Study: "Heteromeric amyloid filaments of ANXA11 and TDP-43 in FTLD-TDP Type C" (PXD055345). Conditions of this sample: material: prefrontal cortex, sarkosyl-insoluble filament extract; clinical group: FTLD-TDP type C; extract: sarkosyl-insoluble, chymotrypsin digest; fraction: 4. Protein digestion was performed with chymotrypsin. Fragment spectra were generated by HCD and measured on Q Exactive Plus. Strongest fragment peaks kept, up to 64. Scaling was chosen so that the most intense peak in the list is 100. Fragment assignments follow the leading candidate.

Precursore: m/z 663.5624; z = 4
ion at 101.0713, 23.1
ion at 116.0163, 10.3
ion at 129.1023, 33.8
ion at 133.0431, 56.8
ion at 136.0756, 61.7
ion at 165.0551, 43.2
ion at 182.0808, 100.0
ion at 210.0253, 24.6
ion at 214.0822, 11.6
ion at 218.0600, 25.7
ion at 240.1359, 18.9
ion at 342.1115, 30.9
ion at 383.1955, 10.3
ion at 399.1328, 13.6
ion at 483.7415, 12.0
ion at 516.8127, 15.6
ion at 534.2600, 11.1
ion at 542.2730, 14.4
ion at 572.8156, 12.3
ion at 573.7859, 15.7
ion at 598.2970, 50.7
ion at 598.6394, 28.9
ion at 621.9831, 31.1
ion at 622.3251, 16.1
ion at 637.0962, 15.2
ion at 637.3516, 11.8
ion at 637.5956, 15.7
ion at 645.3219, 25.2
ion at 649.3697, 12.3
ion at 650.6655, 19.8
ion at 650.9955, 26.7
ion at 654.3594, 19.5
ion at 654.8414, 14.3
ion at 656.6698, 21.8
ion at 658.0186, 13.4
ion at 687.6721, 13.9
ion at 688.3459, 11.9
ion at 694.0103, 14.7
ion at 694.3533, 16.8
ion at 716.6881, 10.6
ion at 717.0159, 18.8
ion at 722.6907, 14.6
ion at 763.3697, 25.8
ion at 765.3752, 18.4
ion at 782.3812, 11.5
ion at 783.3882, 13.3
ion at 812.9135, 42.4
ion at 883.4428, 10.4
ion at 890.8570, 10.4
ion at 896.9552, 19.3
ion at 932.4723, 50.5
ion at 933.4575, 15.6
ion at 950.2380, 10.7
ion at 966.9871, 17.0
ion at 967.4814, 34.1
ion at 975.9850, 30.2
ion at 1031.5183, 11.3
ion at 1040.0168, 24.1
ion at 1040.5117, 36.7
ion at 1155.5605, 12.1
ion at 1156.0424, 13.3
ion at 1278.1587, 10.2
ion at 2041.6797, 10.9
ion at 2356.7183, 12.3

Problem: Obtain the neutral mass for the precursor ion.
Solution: 2650.220 Da, where the mass equals 4 times (m/z − 1.00728).

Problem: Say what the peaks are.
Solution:
  182.0808 y1
  342.1115 y2
  399.1328 y3
  782.3812 b8
  483.7415 b10++
  534.2600 b11++
  598.2970 b13++
  763.3697 b16++
  812.9135 b17++
  542.2730 b17+++
  896.9552 b19++
  932.4723 b20++
  621.9831 b20+++
  975.9850 b21++
  650.9955 b21+++
  1040.0168 b22++
  722.6907 b23+++
  1155.5605 b25++
  240.1359 b3-H2O
  966.9871 b21-H2O++
  967.4814 b21-NH3++
  218.0600 int GC(cam)
  101.0713 imm Q
  133.0431 imm C(cam)
  136.0756 imm Y
  1040.5117 b22++ 13C

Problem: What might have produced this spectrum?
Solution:
* AVSRHGSSPSTGASSRVPAASQSSGC(cam)Y, 0.99

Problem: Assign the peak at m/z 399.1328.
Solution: m/z 399.1328 is assigned as y3, that is, the last 3 residues (GCY), charge 1+.

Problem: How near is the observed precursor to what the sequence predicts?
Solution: The calculated m/z comes out at 663.5611, for an error of +1.9 ppm.